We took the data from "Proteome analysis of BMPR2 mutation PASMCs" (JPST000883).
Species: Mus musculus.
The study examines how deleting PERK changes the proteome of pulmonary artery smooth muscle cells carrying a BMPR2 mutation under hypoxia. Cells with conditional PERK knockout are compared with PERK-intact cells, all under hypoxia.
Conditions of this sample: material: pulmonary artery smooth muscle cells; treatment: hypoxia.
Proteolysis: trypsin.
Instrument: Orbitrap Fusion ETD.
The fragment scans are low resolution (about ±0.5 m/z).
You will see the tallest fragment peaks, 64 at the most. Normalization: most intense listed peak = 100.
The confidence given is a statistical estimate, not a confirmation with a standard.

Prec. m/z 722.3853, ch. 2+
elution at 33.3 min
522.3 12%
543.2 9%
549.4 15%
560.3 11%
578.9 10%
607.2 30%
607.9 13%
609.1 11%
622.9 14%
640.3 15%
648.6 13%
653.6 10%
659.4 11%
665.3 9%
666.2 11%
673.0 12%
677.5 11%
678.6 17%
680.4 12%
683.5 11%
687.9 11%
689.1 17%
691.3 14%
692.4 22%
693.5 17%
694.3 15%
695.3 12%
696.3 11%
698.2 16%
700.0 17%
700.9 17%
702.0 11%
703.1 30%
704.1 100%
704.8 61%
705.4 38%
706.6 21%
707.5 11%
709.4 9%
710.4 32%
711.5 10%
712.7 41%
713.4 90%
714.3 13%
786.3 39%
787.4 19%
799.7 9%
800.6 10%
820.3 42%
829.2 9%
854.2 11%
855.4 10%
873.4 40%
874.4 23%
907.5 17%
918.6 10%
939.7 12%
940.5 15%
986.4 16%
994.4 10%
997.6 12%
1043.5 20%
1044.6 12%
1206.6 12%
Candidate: VMGLGLSPEEKQR (prob. 0.99)
Elemental formula: C61H106N18O20S
Calculated monoisotopic mass: 1442.7551 Da
Mass error: +0.6 ppm
Matched intensity: 29%
Protein: Apoptosis-inducing factor 1, mitochondrial (Aifm1, Q9Z0X1)
Precursor neutral mass: 1442.756 Da
Order not fixed by the main ion series: V1-M2, E10-R13
Matched peaks:
522.3,y9 2+
543.2,y4-NH3 or a6
560.3,y4
578.9,y10 2+
607.2,y11 2+
640.3,b7-H2O
689.1,y5
713.4,precursor-H2O 2+
786.3,y6
787.4,y6 13C
873.4,y7
874.4,y7 13C
986.4,y8
1043.5,y9
1044.6,y9 13C